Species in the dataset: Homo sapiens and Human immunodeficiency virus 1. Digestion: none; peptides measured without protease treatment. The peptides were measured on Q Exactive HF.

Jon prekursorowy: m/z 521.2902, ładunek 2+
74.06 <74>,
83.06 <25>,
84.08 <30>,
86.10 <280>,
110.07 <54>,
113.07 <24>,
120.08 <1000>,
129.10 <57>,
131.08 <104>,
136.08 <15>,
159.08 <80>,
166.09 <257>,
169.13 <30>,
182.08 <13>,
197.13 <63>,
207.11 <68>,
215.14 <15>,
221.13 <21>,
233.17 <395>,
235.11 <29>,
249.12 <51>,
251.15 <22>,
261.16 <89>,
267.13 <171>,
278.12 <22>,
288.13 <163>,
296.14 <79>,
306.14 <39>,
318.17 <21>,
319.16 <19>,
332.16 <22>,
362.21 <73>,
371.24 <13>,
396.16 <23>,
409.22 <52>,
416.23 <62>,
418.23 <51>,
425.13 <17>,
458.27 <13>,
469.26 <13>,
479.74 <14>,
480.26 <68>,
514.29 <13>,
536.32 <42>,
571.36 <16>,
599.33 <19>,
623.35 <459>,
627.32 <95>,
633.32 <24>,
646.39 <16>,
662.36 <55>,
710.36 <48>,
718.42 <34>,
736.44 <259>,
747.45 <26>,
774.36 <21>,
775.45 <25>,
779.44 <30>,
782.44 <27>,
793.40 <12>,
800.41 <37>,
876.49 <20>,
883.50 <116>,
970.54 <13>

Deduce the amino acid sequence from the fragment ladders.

Precursor record: m/z 521.2902 | charge 2+ | neutral mass 1040.566 Da.

Reading from the C-terminal end, the y series starts at water plus a proton (19.018):
y1 166.09: +147.07 = F
y2 267.13: +101.04 = T
y4 536.32: +269.19 = tentatively L/I + R, order unknown
y5 623.35: +87.03 = S
y6 736.44: +113.09 = L/I
y7 883.50: +147.06 = F
y8 970.54: +87.04 = S
Whole peptide (MH+) minus the last y ion: 71.03 = A

The b-ion series, read from the N-terminus, with a start of 1.007 (one proton):
b2 159.08: +158.07 = tentatively A + S, or G + T, order unknown
b3 306.14: +147.06 = F
b(n) 662.36: +356.22 = unidentified residues
b(n) 775.45: +113.09 = L/I
b(n) 876.49: +101.04 = T
Beyond the last b ion, up to the whole peptide (MH+, less water): 147.07 = F

Given the precursor mass, the b ion at 662.36 and the y ion at 536.32 break bonds that are 156.10 apart: R

The peptide matched here is ASFLSRITF; its mass is calculated as 1040.565 Da. Note that the steps do not separate L from I.

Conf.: firm
Annotated peaks:
immonium T: 74.06
immonium L/I: 86.10
immonium F: 120.08
a2: 131.08
b2: 159.08
y1: 166.09
internal IT-H2O: 197.13
internal SF-CO: 207.11
internal IT: 215.14
internal FL-CO: 233.17
internal SF: 235.11
y2-H2O: 249.12
internal FL: 261.16
y2: 267.13
b3-H2O: 288.13
b3: 306.14
y3-H2O: 362.21
internal RIT: 371.24
internal SRIT: 458.27
y4: 536.32
y5: 623.35
b6: 662.36
y6-H2O: 718.42
y6: 736.44
a7: 747.45
b7: 775.45
b8: 876.49
y7: 883.50
y8: 970.54
Further peaks fit a co-eluting peptide: SAHLAFM[Oxidation]TF, 2+, precursor 520.75. Ions: b3 296.14, b4 409.22, b5 480.26, b6 627.32, b7 774.36